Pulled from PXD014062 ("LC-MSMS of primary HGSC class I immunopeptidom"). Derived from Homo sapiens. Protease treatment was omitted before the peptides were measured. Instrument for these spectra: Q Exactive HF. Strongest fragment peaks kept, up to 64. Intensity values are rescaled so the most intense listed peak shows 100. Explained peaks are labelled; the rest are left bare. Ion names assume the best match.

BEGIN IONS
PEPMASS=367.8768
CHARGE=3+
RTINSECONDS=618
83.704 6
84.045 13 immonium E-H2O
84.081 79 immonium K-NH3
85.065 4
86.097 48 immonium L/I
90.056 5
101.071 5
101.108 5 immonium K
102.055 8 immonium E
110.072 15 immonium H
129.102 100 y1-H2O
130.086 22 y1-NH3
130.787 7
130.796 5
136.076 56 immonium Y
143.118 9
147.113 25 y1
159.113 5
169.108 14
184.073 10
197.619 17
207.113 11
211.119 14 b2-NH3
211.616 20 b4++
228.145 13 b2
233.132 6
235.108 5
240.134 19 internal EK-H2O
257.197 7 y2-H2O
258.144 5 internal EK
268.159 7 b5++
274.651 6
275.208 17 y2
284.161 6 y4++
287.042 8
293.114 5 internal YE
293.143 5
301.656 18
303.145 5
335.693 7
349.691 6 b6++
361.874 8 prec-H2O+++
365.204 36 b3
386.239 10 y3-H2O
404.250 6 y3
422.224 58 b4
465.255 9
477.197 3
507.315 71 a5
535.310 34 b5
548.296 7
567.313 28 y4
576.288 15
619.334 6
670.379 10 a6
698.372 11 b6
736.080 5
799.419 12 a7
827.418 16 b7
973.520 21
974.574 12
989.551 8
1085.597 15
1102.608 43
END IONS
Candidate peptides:
1. ARHGLYEKK - confident
Modified residues: none | Formula: C49H80N16O13 | Calculated mass: 1100.6091 Da | Error: -0.5 ppm | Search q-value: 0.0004 | Species: Homo sapiens | Observed mass: 1100.609 Da | Residues whose order the peaks leave open: A1-R2